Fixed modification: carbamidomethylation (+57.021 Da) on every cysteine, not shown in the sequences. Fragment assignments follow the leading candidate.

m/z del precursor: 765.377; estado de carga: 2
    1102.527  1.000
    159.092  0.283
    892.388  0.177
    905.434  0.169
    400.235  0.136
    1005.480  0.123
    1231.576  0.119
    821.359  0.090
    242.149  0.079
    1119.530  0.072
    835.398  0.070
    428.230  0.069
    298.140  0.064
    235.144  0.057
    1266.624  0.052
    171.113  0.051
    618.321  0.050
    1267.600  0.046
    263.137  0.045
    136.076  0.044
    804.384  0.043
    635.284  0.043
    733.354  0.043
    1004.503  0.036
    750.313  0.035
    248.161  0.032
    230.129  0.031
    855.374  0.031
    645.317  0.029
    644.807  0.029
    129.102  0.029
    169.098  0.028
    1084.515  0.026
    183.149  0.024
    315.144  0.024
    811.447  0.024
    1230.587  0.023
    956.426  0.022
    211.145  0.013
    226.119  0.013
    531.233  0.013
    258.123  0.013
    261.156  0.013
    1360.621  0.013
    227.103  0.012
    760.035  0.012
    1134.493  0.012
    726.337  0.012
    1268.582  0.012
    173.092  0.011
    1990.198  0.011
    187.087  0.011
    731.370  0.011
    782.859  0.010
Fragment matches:
y2 +TK: 248.161
y5 +EEE: 635.284
y6 +D: 750.313
y7 +A: 821.359
y8 +A: 892.388
y9 +L: 1005.480
y10 +P: 1102.527
y11^2 +W: 644.807
b2 +LG: 171.113
b3 +A: 242.149
b4 +W: 428.230
y1-18: 129.102
y10-18: 1084.515
a4: 400.235
int PL-28: 183.149
int PL: 211.145
int AW-28: 230.129
int AW: 258.123
int GAW: 315.144
imm(W): 159.092
Assignment: LGAWPLAADEEETK 99%
Modified residues: none | Elemental formula: C68H104N16O24 | Monoisotopic mass: 1528.7409 Da | Matched intensity: 65% | Bonds covered: 9 of 13 | Measured neutral mass: 1528.739 Da

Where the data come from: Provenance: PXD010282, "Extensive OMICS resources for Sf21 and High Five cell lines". Species in the dataset: Spodoptera frugiperda and Trichoplusia ni. Conditions of this sample: strain: High Five; material: cells; extract: tryptic peptides, high pH reversed-phase prefractionated; method: MaxQuant Andromeda peak list, HCD FTMS. Proteins were cut into peptides with trypsin. Multiply charged fragments may be listed at their singly charged m/z, since the data were charge-deconvoluted.